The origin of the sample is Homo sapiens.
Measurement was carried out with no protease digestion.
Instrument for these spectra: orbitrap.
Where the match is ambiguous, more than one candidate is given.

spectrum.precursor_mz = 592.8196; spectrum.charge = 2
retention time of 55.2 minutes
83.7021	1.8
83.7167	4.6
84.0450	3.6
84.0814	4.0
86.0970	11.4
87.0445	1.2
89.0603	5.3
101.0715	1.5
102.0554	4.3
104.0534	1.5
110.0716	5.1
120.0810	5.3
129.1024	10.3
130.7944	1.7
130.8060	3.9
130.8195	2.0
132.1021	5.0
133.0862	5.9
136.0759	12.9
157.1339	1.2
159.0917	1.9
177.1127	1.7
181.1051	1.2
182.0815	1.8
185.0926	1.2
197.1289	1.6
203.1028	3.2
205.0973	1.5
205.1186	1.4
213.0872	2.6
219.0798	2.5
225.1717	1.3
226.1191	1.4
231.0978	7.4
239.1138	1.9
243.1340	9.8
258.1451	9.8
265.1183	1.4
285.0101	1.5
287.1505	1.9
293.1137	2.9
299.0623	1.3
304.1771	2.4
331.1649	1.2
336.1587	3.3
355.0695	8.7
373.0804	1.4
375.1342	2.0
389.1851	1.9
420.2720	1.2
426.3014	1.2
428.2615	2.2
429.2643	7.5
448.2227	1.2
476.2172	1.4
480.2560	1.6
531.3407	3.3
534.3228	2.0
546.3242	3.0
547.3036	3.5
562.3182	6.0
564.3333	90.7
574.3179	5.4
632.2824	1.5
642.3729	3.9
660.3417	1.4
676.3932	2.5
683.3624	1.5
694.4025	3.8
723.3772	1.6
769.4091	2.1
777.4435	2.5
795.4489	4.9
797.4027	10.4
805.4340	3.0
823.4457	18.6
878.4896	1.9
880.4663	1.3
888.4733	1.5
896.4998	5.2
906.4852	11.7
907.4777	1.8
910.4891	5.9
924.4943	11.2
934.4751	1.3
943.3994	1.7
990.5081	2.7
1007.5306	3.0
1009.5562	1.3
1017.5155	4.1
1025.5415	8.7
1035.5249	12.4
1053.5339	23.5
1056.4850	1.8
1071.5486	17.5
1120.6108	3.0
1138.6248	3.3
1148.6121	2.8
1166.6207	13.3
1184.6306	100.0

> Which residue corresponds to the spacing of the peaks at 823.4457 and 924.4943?
The observed gap, 101.0486, agrees with the residue mass of threonine (T), 101.0477.

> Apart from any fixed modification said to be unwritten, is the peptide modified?
Nope.

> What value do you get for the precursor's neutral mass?
1183.625 Da [(m/z − 1.00728) × 2].

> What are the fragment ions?
* 84.0450 = imm. E-H2O
* 84.0814 = imm. K-NH3
* 86.0970 = imm. L/I
* 102.0554 = imm. E
* 120.0810 = imm. F
* 132.1021 = y1
* 136.0759 = imm. Y
* 243.1340 = y2-H2O
* 287.1505 = b2-NH3
* 304.1771 = b2
* 531.3407 = b4
* 676.3932 = b5-H2O
* 694.4025 = b5
* 795.4489 = a6
* 805.4340 = b6-H2O
* 823.4457 = b6
* 896.4998 = a7
* 906.4852 = b7-H2O
* 924.4943 = b7
* 1025.5415 = a8
* 1035.5249 = b8-H2O
* 1053.5339 = b8
* 1184.6306 = prec

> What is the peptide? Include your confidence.
FRVKYETEL
Confidence: very high, 99%

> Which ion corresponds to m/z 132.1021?
At m/z 132.1021: y1, corresponding to the last residue (L), charge 1+.